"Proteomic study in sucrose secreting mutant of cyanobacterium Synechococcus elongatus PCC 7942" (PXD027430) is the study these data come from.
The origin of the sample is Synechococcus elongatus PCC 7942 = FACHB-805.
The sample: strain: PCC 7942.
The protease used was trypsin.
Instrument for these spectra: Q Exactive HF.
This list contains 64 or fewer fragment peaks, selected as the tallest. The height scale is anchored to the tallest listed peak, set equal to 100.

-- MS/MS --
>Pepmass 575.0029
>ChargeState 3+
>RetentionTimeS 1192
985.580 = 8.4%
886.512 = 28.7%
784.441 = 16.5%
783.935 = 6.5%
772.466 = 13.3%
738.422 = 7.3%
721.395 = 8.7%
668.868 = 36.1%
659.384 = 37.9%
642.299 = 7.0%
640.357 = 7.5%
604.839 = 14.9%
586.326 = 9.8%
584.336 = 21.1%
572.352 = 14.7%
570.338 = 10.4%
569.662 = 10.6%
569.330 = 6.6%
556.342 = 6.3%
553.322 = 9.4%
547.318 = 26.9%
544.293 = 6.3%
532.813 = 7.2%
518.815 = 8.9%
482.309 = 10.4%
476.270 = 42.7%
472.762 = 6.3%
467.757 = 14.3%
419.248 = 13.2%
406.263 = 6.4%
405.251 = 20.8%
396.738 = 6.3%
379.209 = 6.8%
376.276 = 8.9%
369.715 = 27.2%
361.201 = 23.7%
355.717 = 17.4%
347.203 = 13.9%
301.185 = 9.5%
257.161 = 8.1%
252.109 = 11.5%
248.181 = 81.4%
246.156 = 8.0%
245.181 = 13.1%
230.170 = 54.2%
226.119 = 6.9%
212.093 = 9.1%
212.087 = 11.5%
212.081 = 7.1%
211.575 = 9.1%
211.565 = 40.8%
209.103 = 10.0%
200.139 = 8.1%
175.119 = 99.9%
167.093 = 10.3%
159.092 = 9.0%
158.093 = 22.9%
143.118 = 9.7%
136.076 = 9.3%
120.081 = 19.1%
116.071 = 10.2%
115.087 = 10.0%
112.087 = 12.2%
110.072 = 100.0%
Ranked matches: {"(+229.16)-GRGTHVNISGAGIVR": 0.99}
Modified residues: a TMT 6/10/11-plex tag on the N-terminus
Calculated mass: 1721.9852 Da
Share of listed intensity explained: 57%
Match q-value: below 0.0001
Source protein: Iron deficiency-induced protein A (idiA, Q31L64)
Protein's organism: Synechococcus elongatus
Neutral mass: 1721.987 Da
Assigned peaks: immonium H (110.072); immonium R-NH3 (112.087); y(1)-NH3 (158.093); y(1) (175.119); cleaved tag (230.170); y(2)-NH3 (257.161); b(4)^2 (301.185); b(5)-NH3^2 (361.201); b(5)^2 (369.715); b(6)^2 (419.248); b(7)-NH3^2 (467.757); b(7)^2 (476.270); b(3)-H2O (482.309); b(8)^2 (532.813); parent-NH3^3 (569.330); parent-NH3^3 iso1 (569.662); y(6) (572.352); b(4)-NH3 (584.336); b(10)^2 (604.839); b(11)^2 (640.357); y(7) (659.384); b(12)^2 (668.868); b(5)-NH3 (721.395); b(5) (738.422); y(8) (772.466); y(9) (886.512); y(10) (985.580)